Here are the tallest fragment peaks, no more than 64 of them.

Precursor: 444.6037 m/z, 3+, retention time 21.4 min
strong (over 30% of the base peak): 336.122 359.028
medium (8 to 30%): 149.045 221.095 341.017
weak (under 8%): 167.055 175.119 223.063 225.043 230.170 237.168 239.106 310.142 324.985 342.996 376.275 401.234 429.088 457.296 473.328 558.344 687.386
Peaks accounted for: 376.28: y1 +K[TMT6plex]; 473.33: y2 +P; 237.17: y2++; 457.30: b2 +[TMT6plex]-NL; 558.34: b3 +T; 687.39: b4 +E; 230.17: cleaved tag
Possible sequences:
1. [TMT6plex]-NLTETAPK[TMT6plex] [0.90]
Modified residues: a TMT 6/10/11-plex tag on the N-terminus and a TMT 6/10/11-plex tag on K8; Formula: C53[13C]8H104N12[15N]2O18; Monoisotopic mass: 1330.7862 Da; Precursor mass error: +2.3 ppm; Backbone bonds with an ion: 5 of 7; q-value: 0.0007; Precursor neutral mass: 1330.789 Da; Residues the ladder does not order: N1-L2, T5-A6

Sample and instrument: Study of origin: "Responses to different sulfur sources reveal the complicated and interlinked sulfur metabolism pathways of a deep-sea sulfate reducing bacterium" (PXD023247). The sample comes from Oceanidesulfovibrio marinus. A sulfate-reducing bacterium isolated from deep-sea cold seep sediment was grown in sulfate-reducing medium with different added sulfur sources (sulfate, thiosulfate, sulfite, sulfide) or incubated in situ at a cold seep versus the laboratory, and its proteome was compared by TMT-labelled quantitative proteomics. The runs are high-pH reverse-phase fractions of a pooled TMT-labelled peptide mixture. Recorded for this sample: run type: fraction series; strain: CS1; material: cells. Enzyme used for proteolysis: trypsin. The mass spectrometer used was Q Exactive Plus, with HCD as the fragmentation method.